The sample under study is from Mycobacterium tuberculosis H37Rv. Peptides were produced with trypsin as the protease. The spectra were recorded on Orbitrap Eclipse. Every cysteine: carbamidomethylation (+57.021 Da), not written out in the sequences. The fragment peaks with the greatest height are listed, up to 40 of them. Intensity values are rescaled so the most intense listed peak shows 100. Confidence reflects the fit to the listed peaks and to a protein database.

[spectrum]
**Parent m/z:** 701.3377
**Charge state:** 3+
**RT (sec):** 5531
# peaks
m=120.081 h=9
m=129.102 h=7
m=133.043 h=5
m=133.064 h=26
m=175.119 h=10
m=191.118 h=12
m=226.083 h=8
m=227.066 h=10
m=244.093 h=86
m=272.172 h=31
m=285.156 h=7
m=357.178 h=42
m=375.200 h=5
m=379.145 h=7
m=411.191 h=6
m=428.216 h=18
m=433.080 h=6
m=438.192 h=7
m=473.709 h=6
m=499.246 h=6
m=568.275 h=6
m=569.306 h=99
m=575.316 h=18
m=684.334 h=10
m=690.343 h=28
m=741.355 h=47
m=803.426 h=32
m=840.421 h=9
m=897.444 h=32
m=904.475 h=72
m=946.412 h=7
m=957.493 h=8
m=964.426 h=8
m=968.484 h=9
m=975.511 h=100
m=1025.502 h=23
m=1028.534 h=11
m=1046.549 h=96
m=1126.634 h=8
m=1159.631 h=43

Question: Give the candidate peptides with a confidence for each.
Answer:
1. AFCAGADLSALGAGVGDPAEPR - near certain

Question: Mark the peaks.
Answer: {"120.08": "Imm-F", "133.04": "Imm-C(cam)", "175.12": "y1", "191.12": "a2", "272.17": "y2", "285.16": "y5 2+", "379.15": "b3", "569.31": "y5", "684.33": "y6", "741.36": "y7", "840.42": "y8", "897.44": "y9", "946.41": "b10-H2O", "964.43": "b10", "968.48": "y10", "1025.50": "y11"}
Likely also present: DQLAATIDSLAER (2+), giving b2 244.09, b3 357.18, y3 375.20, b4 428.22, y5 575.32, y6 690.34, y7 803.43, y8 904.48, y9 975.51, b10 1028.53, y10 1046.55, y11 1159.63